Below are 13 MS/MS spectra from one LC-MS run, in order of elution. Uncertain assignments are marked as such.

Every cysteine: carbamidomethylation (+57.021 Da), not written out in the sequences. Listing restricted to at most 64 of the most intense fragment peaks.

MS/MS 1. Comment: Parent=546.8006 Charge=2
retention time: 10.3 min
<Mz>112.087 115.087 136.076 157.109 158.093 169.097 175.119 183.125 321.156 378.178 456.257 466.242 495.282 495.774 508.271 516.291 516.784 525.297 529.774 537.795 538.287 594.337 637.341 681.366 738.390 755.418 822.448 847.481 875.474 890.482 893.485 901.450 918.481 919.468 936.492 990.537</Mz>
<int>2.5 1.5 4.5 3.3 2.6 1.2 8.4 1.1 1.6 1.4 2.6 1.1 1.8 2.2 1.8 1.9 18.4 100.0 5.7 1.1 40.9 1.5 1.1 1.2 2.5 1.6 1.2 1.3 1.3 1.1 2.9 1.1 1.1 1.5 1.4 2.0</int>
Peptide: RAVEK(+43.01)AGYR
Probability: 0.85
Theoretical neutral mass: 1091.5836 Da; Bonds covered: 5 of 8
Peaks accounted for: 112.087 -> imm R-NH3, 136.076 -> imm Y, 157.109 -> y1-H2O, 158.093 -> y1-NH3, 175.119 -> y1, 321.156 -> y2-NH3, 378.178 -> y3-NH3, 456.257 -> b4, 466.242 -> y4, 537.795 -> precursor-H2O^2, 538.287 -> precursor-NH3^2, 637.341 -> y5, 681.366 -> b6-NH3, 738.390 -> b7-NH3, 755.418 -> b7, 890.482 -> a8, 901.450 -> b8-NH3, 918.481 -> b8, 919.468 -> y8-NH3, 936.492 -> y8

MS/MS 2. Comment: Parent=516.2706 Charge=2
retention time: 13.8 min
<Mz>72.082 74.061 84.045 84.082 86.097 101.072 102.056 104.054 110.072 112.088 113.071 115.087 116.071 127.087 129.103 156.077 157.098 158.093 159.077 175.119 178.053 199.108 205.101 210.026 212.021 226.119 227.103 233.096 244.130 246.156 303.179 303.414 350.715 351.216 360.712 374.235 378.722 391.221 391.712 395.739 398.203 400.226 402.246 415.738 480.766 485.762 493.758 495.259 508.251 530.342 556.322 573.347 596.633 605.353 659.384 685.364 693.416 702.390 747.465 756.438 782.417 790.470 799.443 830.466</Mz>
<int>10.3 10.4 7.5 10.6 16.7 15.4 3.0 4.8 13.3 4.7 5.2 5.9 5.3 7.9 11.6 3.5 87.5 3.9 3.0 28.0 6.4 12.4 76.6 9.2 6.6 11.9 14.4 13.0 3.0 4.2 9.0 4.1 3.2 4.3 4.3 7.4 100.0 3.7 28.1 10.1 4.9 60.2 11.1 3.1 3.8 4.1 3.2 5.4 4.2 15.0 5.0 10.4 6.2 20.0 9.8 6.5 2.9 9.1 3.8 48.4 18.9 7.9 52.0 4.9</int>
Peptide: TMPEK(+43.01)VQR
Probability: 0.90
Theoretical neutral mass: 1030.5230 Da; Bonds covered: 6 of 7
Peaks accounted for: 72.082 -> imm V, 74.061 -> a1, 84.045 -> imm E-H2O, 101.072 -> imm Q, 102.056 -> imm E, 104.054 -> imm M, 112.088 -> imm R-NH3, 158.093 -> y1-NH3, 175.119 -> y1, 205.101 -> a2, 233.096 -> b2, 303.179 -> y2, 391.221 -> y6-H2O^2, 391.712 -> y6-NH3^2, 398.203 -> internal-PEK(+43.01), 400.226 -> y6^2, 402.246 -> y3, 556.322 -> y4-NH3, 573.347 -> y4, 685.364 -> y5-NH3, 702.390 -> y5, 782.417 -> y6-NH3, 799.443 -> y6

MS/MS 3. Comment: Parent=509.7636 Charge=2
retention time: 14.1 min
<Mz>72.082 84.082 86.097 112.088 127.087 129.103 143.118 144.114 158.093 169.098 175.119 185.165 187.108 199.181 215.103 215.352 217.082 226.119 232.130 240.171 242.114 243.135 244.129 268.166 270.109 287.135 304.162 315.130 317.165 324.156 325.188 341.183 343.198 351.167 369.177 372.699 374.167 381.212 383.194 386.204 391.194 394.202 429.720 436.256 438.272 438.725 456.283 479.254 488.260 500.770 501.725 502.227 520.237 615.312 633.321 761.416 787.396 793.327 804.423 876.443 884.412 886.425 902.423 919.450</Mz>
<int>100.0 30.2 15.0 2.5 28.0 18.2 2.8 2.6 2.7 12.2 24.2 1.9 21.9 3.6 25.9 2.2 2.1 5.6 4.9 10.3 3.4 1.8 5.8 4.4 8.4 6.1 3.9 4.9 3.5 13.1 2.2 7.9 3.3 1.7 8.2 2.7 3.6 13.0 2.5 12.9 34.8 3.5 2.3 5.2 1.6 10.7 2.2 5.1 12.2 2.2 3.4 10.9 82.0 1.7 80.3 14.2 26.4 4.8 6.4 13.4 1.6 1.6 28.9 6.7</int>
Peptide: VDK(+43.01)LESER
Probability: 0.60
Other possibilities: (+43.01)-VDKLESER, probability 0.25
Too few site-determining ions to place the modification firmly.
Peaks accounted for (best match): 72.082 -> imm V, 86.097 -> imm L/I, 112.088 -> imm R-NH3, 158.093 -> y1-NH3, 175.119 -> y1, 187.108 -> a2, 215.103 -> b2, 217.082 -> internal-ES, 243.135 -> internal-LE, 287.135 -> y2-NH3, 304.162 -> y2, 317.165 -> y5^2, 369.177 -> b3-NH3, 374.167 -> y3-NH3, 386.204 -> b3, 391.194 -> y3, 394.202 -> y6-NH3^2, 502.227 -> y4-H2O, 520.237 -> y4, 615.312 -> y5-H2O, 633.321 -> y5, 787.396 -> y6-NH3, 804.423 -> y6, 902.423 -> y7-NH3, 919.450 -> y7

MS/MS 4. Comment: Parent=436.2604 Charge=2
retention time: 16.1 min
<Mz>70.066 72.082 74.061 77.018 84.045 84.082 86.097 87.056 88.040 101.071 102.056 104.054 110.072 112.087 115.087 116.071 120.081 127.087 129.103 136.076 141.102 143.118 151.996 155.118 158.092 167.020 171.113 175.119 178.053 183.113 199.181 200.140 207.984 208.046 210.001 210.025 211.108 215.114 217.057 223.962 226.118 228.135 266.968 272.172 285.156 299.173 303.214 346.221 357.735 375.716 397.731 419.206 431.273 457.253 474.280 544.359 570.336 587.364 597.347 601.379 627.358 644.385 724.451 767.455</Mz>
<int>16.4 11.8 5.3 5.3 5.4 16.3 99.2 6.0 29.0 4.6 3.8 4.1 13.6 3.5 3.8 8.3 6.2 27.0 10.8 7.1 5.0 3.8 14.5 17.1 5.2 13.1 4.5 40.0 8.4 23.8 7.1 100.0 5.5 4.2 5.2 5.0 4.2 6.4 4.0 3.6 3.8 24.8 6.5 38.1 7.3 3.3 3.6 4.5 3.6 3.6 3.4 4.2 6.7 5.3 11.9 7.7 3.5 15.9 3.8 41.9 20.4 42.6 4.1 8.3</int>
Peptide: NLGLQK(+43.01)R
Probability: 0.90
Theoretical neutral mass: 870.5035 Da; Bonds covered: 5 of 6
Peaks accounted for: 84.045 -> imm Q-NH3, 86.097 -> imm L/I, 87.056 -> a1, 101.071 -> imm Q, 112.087 -> imm R-NH3, 143.118 -> internal-LG-CO, 158.092 -> y1-NH3, 171.113 -> internal-LG, 175.119 -> y1, 200.140 -> a2, 211.108 -> b2-NH3, 228.135 -> b2, 285.156 -> b3, 299.173 -> internal-GLQ, 346.221 -> y2, 457.253 -> y3-NH3, 474.280 -> y3, 570.336 -> y4-NH3, 587.364 -> y4, 627.358 -> y5-NH3, 644.385 -> y5

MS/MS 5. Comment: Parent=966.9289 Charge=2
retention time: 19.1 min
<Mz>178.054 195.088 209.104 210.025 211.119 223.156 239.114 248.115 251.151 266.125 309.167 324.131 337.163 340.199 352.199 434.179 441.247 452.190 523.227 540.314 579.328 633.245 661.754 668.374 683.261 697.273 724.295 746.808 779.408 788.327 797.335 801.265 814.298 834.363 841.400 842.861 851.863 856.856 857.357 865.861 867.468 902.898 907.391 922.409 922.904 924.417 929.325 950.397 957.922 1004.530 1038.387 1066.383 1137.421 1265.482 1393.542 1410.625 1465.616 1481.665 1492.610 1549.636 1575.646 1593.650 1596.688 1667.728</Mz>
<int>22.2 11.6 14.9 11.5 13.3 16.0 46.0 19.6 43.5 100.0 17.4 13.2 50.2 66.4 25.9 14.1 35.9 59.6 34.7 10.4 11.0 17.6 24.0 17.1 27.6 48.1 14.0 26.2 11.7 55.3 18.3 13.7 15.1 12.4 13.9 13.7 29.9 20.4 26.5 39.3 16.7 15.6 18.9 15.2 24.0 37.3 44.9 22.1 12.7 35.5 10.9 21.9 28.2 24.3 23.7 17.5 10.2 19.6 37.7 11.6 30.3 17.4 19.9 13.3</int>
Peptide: AGHADACMDHAQGAVTHLA
Probability: 0.99
Theoretical neutral mass: 1931.8367 Da; Bonds covered: 17 of 18
Peaks accounted for: 195.088 -> internal-GH, 209.104 -> internal-HA, 211.119 -> internal-TH-CO, 223.156 -> internal-HL-CO, 239.114 -> internal-TH, 248.115 -> b3-H2O, 251.151 -> internal-HL, 266.125 -> b3, 309.167 -> a4, 324.131 -> internal-HAD, 337.163 -> b4, 340.199 -> y3, 352.199 -> internal-THL, 434.179 -> b5-H2O, 441.247 -> y4, 452.190 -> b5, 523.227 -> b6, 540.314 -> y5, 633.245 -> b12^2, 661.754 -> b13^2, 668.374 -> y7, 683.261 -> b7, 697.273 -> b14^2, 746.808 -> b15^2, 779.408 -> y8-NH3, 788.327 -> b16-H2O^2, 797.335 -> b16^2, 814.298 -> b8, 834.363 -> y16^2, 856.856 -> b17-H2O^2, 857.357 -> b17-H2O^2 13C, 865.861 -> b17^2, 867.468 -> y9, 902.898 -> y17^2, 922.409 -> b18^2, 922.904 -> b18^2 13C, 929.325 -> b9, 957.922 -> precursor-H2O^2, 1004.530 -> y10, 1038.387 -> a10, 1066.383 -> b10, 1137.421 -> b11, 1265.482 -> b12, 1393.542 -> b14, 1410.625 -> y13, 1481.665 -> y14, 1492.610 -> b15, 1575.646 -> b16-H2O, 1593.650 -> b16, 1596.688 -> y15, 1667.728 -> y16

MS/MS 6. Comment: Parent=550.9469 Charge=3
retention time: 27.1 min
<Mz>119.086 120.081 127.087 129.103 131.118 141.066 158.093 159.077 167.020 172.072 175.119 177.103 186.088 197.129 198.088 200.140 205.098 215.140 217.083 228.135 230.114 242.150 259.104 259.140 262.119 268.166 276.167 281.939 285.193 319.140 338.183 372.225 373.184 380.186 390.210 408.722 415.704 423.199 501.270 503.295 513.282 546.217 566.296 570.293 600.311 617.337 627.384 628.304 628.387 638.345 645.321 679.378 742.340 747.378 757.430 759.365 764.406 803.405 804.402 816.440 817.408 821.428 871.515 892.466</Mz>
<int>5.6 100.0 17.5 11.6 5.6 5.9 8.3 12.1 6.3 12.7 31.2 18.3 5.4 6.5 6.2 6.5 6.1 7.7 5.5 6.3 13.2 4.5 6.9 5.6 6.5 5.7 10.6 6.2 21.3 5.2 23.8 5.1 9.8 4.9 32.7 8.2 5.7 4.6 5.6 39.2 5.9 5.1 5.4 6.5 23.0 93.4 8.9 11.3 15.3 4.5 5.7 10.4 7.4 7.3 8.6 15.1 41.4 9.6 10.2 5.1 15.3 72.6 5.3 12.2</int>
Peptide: (+43.01)-LKSESGNAGFNLNTR
Probability: 0.60
Other possibilities: LK(+43.01)SESGNAGFNLNTR, probability 0.30
Too few site-determining ions to place the modification firmly.
Peaks accounted for (best match): 120.081 -> imm F, 129.103 -> a1, 158.093 -> y1-NH3, 172.072 -> internal-GN, 175.119 -> y1, 177.103 -> internal-GF-CO, 186.088 -> internal-NA, 200.140 -> internal-NL-CO, 205.098 -> internal-GF, 217.083 -> internal-SE, 228.135 -> internal-NL, 259.104 -> internal-SGN, 259.140 -> y2-NH3, 262.119 -> internal-FN, 268.166 -> b2-NH3, 276.167 -> y2, 285.193 -> b2, 319.140 -> internal-GFN, 372.225 -> b3, 373.184 -> y3-NH3, 380.186 -> b7^2, 390.210 -> y3, 415.704 -> b8^2, 501.270 -> b4, 503.295 -> y4, 570.293 -> b5-H2O, 600.311 -> y5-NH3, 617.337 -> y5, 645.321 -> b6, 742.340 -> b7-NH3, 747.378 -> y6-NH3, 759.365 -> b7, 764.406 -> y6, 804.402 -> y7-NH3, 821.428 -> y7, 892.466 -> y8

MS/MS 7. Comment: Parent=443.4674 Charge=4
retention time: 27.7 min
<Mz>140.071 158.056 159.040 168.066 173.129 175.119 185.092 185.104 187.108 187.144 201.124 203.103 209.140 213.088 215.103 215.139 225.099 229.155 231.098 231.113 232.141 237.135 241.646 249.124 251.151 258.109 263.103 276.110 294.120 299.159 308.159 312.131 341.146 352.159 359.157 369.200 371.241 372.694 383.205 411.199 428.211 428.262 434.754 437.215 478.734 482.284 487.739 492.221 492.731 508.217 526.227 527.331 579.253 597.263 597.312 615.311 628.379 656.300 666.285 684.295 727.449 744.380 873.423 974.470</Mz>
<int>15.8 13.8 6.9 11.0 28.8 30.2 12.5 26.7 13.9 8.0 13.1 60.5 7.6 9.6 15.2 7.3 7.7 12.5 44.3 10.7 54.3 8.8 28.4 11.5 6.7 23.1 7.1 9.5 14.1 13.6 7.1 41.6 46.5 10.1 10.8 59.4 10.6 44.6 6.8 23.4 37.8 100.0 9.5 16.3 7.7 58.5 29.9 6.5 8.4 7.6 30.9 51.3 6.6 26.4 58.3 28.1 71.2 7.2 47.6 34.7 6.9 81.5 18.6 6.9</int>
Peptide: SSHVDASLTEFDLHGR
Probability: 0.99
Theoretical neutral mass: 1769.8333 Da; Bonds covered: 13 of 15
Peaks accounted for: 173.129 -> internal-SL-CO, 175.119 -> y1, 185.104 -> y3^2, 187.108 -> internal-VD-CO, 187.144 -> internal-LT-CO, 201.124 -> internal-SL, 203.103 -> internal-TE-CO, 209.140 -> internal-HV-CO, 213.088 -> internal-TE-H2O, 215.103 -> internal-VD, 215.139 -> internal-LT, 225.099 -> internal-SH, 231.098 -> internal-TE, 232.141 -> y2, 237.135 -> internal-HV, 241.646 -> y4^2, 251.151 -> internal-LH, 263.103 -> internal-FD, 294.120 -> b3-H2O, 299.159 -> y5^2, 312.131 -> b3, 352.159 -> internal-HVD, 369.200 -> y3, 372.694 -> y6^2, 383.205 -> a4, 411.199 -> b4, 428.211 -> y7-H2O^2, 437.215 -> y7^2, 478.734 -> y8-H2O^2, 482.284 -> y4, 487.739 -> y8^2, 508.217 -> b5-H2O, 526.227 -> b5, 579.253 -> b6-H2O, 597.263 -> b6, 597.312 -> y5, 656.300 -> a7, 666.285 -> b7-H2O, 684.295 -> b7, 744.380 -> y6, 873.423 -> y7, 974.470 -> y8

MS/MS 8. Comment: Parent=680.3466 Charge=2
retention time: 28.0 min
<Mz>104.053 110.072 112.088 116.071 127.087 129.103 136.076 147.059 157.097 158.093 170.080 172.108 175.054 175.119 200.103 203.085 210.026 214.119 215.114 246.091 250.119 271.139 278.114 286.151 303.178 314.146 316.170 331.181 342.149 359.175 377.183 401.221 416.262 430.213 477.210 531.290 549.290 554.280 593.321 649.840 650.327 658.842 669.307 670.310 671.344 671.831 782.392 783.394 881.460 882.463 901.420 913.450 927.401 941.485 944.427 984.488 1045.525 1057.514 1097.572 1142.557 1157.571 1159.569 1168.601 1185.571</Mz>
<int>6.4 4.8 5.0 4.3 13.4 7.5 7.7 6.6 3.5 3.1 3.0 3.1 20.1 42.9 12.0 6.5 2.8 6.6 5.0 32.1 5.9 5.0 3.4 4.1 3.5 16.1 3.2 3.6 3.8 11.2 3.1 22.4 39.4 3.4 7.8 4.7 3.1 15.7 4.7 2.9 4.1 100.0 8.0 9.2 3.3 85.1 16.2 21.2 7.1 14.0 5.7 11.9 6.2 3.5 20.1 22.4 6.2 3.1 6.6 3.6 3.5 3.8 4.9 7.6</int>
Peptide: (+43.01)-MALAENRDLQR
Probability: 0.90
Theoretical neutral mass: 1358.6725 Da; Bonds covered: 9 of 10
Peaks accounted for: 104.053 -> imm M, 112.088 -> imm R-NH3, 147.059 -> a1, 158.093 -> y1-NH3, 175.054 -> b1, 175.119 -> y1, 246.091 -> b2, 286.151 -> y2-NH3, 303.178 -> y2, 331.181 -> a3, 359.175 -> b3, 401.221 -> y6^2, 416.262 -> y3, 430.213 -> b4, 531.290 -> y4, 549.290 -> y9-NH3^2, 593.321 -> y10^2, 671.344 -> precursor-H2O^2, 671.831 -> precursor-NH3^2, 913.450 -> y7-NH3, 927.401 -> b8-NH3, 944.427 -> b8, 984.488 -> y8-NH3, 1057.514 -> b9, 1097.572 -> y9-NH3, 1157.571 -> a10, 1168.601 -> y10-NH3, 1185.571 -> b10

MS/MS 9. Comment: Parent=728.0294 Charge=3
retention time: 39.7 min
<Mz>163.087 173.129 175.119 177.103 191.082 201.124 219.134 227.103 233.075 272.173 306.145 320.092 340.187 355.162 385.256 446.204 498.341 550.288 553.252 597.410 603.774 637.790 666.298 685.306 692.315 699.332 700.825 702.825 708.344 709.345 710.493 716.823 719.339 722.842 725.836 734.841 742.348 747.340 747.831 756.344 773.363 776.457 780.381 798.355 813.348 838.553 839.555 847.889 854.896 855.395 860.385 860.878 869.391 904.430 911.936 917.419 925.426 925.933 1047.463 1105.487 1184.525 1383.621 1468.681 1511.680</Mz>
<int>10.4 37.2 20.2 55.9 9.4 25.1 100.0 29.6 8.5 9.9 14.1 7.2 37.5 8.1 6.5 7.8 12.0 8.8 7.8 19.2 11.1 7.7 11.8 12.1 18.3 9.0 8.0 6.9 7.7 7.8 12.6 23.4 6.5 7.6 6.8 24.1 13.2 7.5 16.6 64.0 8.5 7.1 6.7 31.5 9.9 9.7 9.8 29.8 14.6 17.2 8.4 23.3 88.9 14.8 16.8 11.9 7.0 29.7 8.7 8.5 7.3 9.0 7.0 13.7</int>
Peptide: (+43.01)-VYTGPDHPHHAQQPELISL
Probability: 0.90
Theoretical neutral mass: 2181.0603 Da; Bonds covered: 9 of 18
Peaks accounted for: 201.124 -> y2-H2O, 219.134 -> y2, 227.103 -> internal-PE, 306.145 -> b2, 340.187 -> internal-PEL, 355.162 -> internal-QPE, 446.204 -> b4-H2O, 692.315 -> b12^2, 699.332 -> internal-PHHAQQ, 747.340 -> b13-H2O^2, 747.831 -> b13-NH3^2, 756.344 -> b13^2, 813.348 -> b7, 860.385 -> b15-H2O^2, 860.878 -> b15-NH3^2, 869.391 -> b15^2, 917.419 -> b16-NH3^2, 925.933 -> b16^2, 1047.463 -> b9, 1184.525 -> b10, 1383.621 -> b12, 1511.680 -> b13

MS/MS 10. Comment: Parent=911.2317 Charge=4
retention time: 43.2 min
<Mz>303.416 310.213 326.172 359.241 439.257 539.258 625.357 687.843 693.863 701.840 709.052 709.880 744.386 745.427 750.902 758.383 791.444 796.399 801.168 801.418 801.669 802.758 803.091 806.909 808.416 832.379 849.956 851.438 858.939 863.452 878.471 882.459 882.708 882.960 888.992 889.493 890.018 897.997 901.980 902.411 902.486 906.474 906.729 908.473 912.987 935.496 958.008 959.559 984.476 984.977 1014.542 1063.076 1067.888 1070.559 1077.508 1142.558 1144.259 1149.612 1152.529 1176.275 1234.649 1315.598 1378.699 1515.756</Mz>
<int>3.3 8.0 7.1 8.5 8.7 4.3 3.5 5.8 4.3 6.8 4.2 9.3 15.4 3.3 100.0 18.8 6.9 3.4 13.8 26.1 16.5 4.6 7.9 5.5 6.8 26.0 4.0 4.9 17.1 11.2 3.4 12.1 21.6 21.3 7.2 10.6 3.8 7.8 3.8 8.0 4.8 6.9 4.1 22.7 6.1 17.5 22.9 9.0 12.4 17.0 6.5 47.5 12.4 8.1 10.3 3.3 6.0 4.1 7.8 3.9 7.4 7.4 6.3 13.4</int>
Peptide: IPIDPAIREGGDSGHPIVVTDPTSPQAAAFRDIAR picked at isotope +2
Probability: 0.90
Theoretical neutral mass: 3638.8805 Da; Bonds covered: 12 of 34
Peaks accounted for: 310.213 -> internal-PIV, 326.172 -> internal-PID, 359.241 -> y3, 439.257 -> b4, 625.357 -> internal-PIVVTD, 693.863 -> y13-NH3^2, 709.052 -> y20^3, 750.902 -> y14^2, 758.383 -> b15^2, 802.758 -> y23^3, 803.091 -> y23^3 13C, 806.909 -> b16^2, 808.416 -> y15^2, 858.939 -> y16^2, 863.452 -> b17^2, 882.459 -> y34^4, 882.708 -> y34^4 13C, 882.960 -> y34^4 13C2, 902.486 -> y8-NH3, 906.474 -> precursor-NH3^4, 906.729 -> precursor-NH3^4 13C, 908.473 -> y17^2, 912.987 -> b18^2, 958.008 -> y18^2, 1014.542 -> y19^2, 1063.076 -> y20^2, 1067.888 -> y31^3, 1070.559 -> b21^2, 1176.275 -> y34^3, 1234.649 -> b12, 1378.699 -> b14, 1515.756 -> b15

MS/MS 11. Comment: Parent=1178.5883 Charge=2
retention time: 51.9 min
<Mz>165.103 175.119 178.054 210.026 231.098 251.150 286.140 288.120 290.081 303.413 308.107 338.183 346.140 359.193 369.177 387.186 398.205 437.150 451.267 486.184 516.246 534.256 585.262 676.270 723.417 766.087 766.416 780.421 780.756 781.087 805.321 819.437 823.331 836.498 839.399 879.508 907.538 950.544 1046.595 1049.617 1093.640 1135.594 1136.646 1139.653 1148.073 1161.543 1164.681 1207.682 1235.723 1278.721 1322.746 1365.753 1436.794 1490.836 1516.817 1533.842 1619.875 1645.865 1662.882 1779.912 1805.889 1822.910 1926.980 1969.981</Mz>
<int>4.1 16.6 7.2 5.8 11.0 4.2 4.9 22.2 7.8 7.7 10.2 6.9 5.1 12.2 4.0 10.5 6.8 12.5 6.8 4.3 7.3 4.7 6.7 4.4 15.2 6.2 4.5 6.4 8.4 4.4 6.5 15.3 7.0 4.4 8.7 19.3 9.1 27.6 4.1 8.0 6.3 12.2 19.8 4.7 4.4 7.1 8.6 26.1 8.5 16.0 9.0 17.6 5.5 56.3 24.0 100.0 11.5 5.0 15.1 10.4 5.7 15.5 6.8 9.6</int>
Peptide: TEGVFCEPASAASVAGVTK(+43.01)LYR
Probability: 0.90
Theoretical neutral mass: 2355.1529 Da; Bonds covered: 18 of 21
Peaks accounted for: 175.119 -> y1, 231.098 -> b2, 286.140 -> internal-EGV, 288.120 -> b3, 290.081 -> internal-CE, 308.107 -> internal-FC, 338.183 -> y2, 359.193 -> a4, 369.177 -> b4-H2O, 387.186 -> b4, 398.205 -> internal-PASAA, 437.150 -> internal-FCE, 451.267 -> y3, 516.246 -> b5-H2O, 534.256 -> b5, 723.417 -> y5, 805.321 -> b7-H2O, 823.331 -> b7, 879.508 -> y7, 950.544 -> y8, 1049.617 -> y9, 1136.646 -> y10, 1207.682 -> y11, 1278.721 -> y12, 1365.753 -> y13, 1436.794 -> y14, 1516.817 -> y15-NH3, 1533.842 -> y15, 1645.865 -> y16-NH3, 1662.882 -> y16, 1805.889 -> y17-NH3, 1822.910 -> y17, 1969.981 -> y18

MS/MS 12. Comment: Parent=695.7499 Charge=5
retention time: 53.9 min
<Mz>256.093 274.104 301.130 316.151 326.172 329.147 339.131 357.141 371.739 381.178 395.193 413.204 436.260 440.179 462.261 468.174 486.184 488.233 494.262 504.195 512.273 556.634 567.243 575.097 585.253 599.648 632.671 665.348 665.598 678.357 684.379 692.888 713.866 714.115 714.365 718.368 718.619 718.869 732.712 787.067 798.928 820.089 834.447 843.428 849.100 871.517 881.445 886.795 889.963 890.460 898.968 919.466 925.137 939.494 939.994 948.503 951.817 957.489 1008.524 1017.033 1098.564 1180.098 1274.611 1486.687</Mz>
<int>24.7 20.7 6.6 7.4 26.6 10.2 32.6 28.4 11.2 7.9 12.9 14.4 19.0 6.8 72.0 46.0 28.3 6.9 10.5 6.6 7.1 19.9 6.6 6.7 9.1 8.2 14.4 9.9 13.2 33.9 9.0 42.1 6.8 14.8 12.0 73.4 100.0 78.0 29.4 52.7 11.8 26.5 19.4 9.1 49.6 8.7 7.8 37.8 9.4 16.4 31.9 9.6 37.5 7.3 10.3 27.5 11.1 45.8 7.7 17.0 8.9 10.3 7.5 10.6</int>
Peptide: ETGSEVPDLSVYYHVEAPDERLDELANRLR picked at isotope +2
Probability: 0.99
Theoretical neutral mass: 3471.6906 Da; Bonds covered: 16 of 29
Peaks accounted for: 256.093 -> internal-GSE-H2O, 274.104 -> internal-GSE, 301.130 -> internal-YH, 316.151 -> internal-SEV, 326.172 -> internal-EVP, 357.141 -> b4-H2O, 371.739 -> y6^2, 413.204 -> internal-SEVP, 436.260 -> y7^2, 462.261 -> y11^3, 486.184 -> b5-H2O, 504.195 -> b5, 512.273 -> internal-PDLSV, 556.634 -> y14^3, 585.253 -> b6-H2O, 599.648 -> y15^3, 632.671 -> y16^3, 678.357 -> y17^3, 684.379 -> y11-NH3^2, 692.888 -> y11^2, 732.712 -> y18^3, 787.067 -> y19^3, 798.928 -> y13^2, 820.089 -> y20^3, 834.447 -> y14^2, 849.100 -> y21^3, 871.517 -> y7, 886.795 -> y22^3, 889.963 -> y15-H2O^2, 890.460 -> y15-NH3^2, 898.968 -> y15^2, 925.137 -> y23^3, 939.494 -> y16-H2O^2, 939.994 -> y16-NH3^2, 948.503 -> y16^2, 957.489 -> y24^3, 1008.524 -> y17-NH3^2, 1017.033 -> y17^2, 1098.564 -> y18^2, 1180.098 -> y19^2

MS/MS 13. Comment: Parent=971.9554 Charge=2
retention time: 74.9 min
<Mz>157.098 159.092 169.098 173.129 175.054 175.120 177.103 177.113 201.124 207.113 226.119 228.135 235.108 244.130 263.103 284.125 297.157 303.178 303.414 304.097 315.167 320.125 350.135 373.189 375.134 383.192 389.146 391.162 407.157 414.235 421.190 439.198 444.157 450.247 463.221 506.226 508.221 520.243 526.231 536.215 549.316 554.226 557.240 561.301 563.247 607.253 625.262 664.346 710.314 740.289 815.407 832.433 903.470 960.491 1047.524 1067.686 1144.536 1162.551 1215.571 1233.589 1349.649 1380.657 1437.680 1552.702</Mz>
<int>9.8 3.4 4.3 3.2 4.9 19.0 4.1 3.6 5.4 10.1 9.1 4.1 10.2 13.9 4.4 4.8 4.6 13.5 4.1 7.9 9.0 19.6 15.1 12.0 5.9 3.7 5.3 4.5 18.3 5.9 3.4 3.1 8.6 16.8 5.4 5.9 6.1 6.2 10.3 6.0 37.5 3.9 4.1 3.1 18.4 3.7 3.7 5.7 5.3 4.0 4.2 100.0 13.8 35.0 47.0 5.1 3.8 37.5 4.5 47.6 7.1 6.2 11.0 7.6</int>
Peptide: (+43.01)-LSFDGFADSGAPADVFGAR
Probability: 0.85
Theoretical neutral mass: 1941.8857 Da; Bonds covered: 16 of 18
Peaks accounted for: 157.098 -> b1, 169.098 -> internal-AP, 175.120 -> y1, 207.113 -> internal-SF-CO, 226.119 -> b2-H2O, 235.108 -> internal-SF, 244.130 -> b2, 263.103 -> internal-FD, 284.125 -> internal-PAD, 297.157 -> internal-GAPA, 303.178 -> y3, 320.125 -> internal-FDG, 350.135 -> internal-SFD, 373.189 -> b3-H2O, 383.192 -> internal-PADV, 391.162 -> internal-DGFA, 407.157 -> internal-SFDG, 450.247 -> y4, 506.226 -> b4, 549.316 -> y5, 563.247 -> b5, 664.346 -> y6, 710.314 -> b6, 815.407 -> y8-NH3, 832.433 -> y8, 903.470 -> y9, 960.491 -> y10, 1047.524 -> y11, 1144.536 -> y12-H2O, 1162.551 -> y12, 1215.571 -> y13-H2O, 1233.589 -> y13, 1380.657 -> y14, 1437.680 -> y15, 1552.702 -> y16

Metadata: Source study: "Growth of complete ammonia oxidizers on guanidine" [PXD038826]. The sample was taken from Candidatus Nitrospira inopinata. Cells lysed in urea/thiourea, reduced with DTT, alkylated with iodoacetamide, trypsin digested, desalted on C18 ZipTips; nanoLC-MS on Q Exactive HF, Orbitrap MS 350-1550 m/z at 120,000 resolution. The protease here was trypsin. Acquisition details: instrument Q Exactive HF, fragmentation HCD.